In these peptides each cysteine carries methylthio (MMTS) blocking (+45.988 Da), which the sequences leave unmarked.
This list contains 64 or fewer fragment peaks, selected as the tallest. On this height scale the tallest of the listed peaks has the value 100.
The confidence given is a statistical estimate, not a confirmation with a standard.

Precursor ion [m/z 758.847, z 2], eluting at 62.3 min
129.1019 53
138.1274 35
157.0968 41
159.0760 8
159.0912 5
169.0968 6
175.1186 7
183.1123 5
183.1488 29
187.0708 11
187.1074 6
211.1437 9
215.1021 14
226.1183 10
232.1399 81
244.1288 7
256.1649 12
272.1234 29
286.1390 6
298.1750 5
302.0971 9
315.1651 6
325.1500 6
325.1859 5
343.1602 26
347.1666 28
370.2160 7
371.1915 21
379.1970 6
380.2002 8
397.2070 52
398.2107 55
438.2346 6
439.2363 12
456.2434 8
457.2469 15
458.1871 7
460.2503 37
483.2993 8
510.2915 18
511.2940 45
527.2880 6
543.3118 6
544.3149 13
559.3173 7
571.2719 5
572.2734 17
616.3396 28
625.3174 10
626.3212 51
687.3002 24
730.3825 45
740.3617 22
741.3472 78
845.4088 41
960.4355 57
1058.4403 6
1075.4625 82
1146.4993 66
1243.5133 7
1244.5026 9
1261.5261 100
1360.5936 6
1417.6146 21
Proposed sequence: VGVDADDDNGVLDGR
Confidence: very strong, 99%
Modified residues: none | Molecular formula: C60H97N19O27 | Intensity explained: 59% | Cleavages seen: 14 of 14 | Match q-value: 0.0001 | Protein match: PWI domain-containing protein (AXG93_4776s1050, A0A176VTI4) | Position in protein: 619-633 | Protein's organism: Marchantia polymorpha | Observed mass: 1515.679 Da | Stretches of unproven order: none
Peaks accounted for: 129.1019 is a2, 157.0968 is b2, 159.0760 is int DA-CO, 175.1186 is y1, 187.0708 is int DA, 187.1074 is int VD-CO, 215.1021 is int VD, 232.1399 is y2, 256.1649 is b3, 272.1234 is int GVD, 286.1390 is int VDA, 302.0971 is int DAD, 343.1602 is int GVDA, 347.1666 is y3, 371.1915 is b4, 460.2503 is y4, 559.3173 is y5, 616.3396 is y6, 730.3825 is y7, 845.4088 is y8, 960.4355 is y9, 1058.4403 is y10-NH3, 1075.4625 is y10, 1146.4993 is y11, 1243.5133 is y12-H2O, 1244.5026 is y12-NH3, 1261.5261 is y12, 1360.5936 is y13, 1417.6146 is y14

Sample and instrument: The sample under study is from Marchantia polymorpha. The sample was digested using trypsin. Recorded with HCD fragmentation (instrument: Orbitrap Exploris 480).